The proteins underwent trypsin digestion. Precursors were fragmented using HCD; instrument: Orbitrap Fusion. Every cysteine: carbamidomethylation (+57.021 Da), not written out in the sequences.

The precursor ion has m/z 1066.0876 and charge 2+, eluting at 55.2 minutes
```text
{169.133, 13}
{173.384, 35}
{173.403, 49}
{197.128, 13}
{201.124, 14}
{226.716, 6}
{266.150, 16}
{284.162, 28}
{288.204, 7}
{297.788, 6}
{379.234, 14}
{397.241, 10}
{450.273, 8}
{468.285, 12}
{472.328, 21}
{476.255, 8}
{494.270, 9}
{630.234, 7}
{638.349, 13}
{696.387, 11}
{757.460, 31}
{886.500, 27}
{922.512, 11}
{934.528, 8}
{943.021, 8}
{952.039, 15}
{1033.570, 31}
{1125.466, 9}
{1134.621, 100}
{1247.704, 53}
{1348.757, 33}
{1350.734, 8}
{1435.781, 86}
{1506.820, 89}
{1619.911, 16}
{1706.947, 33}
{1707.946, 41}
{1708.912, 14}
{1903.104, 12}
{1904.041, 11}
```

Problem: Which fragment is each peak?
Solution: 288.204 = y2+, 472.328 = y4+, 757.460 = y7+, 886.500 = y8+, 1033.570 = y9+, 1134.621 = y10+, 1247.704 = y11+, 1348.757 = y12+, 1435.781 = y13+, 1506.820 = y14+, 1619.911 = y15+, 1706.947 = y16+, 952.039 = y18++, 696.387 = b7+, 943.021 = y18-H2O++, 494.270 = b5-H2O+, 201.124 = a2+, 169.133 = internal VP-CO, 197.128 = internal VP, 266.150 = internal PVS-H2O, 284.162 = internal PVS, 468.285 = internal PVSIA, 1707.946 = y16+ isotope

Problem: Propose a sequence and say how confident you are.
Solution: EVPVSIASTITFEGLDALLR
Confidence: 99%